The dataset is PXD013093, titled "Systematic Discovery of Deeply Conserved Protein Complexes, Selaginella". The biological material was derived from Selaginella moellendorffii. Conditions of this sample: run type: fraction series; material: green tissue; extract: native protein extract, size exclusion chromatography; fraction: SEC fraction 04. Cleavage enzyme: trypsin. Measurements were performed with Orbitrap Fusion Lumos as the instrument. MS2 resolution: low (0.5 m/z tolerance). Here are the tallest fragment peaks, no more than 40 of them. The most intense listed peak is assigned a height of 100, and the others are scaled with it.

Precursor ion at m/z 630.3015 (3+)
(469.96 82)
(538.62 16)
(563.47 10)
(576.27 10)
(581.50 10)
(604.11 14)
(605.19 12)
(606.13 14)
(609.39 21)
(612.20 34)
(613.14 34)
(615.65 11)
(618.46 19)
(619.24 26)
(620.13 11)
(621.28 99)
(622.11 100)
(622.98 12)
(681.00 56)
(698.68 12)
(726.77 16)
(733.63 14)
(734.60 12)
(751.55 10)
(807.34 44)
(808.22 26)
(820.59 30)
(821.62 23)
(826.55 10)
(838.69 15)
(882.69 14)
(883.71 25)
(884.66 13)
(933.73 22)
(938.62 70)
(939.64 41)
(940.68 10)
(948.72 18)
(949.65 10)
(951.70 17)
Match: YLM(+15.99)QQASIPSSGHYYK 90%
PTMs: oxidation on M3 | Elemental formula: C85H125N21O26S | Calculated monoisotopic mass: 1887.8825 Da | Share of listed intensity explained: 34% | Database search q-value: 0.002 | Organism: Selaginella moellendorffii | Residues whose order the peaks leave open: Y1-L2, M3-A6, P9-S11, G12-K16
Fragment assignments: 469.96 is y8(2+) | 612.20 is b11(2+) | 733.63 is y13(2+) or b6-18 | 751.55 is b6 | 807.34 is y14(2+) | 820.59 is b7-18 | 838.69 is b7 | 938.62 is y8 | 939.64 is y8 M+1 | 951.70 is b8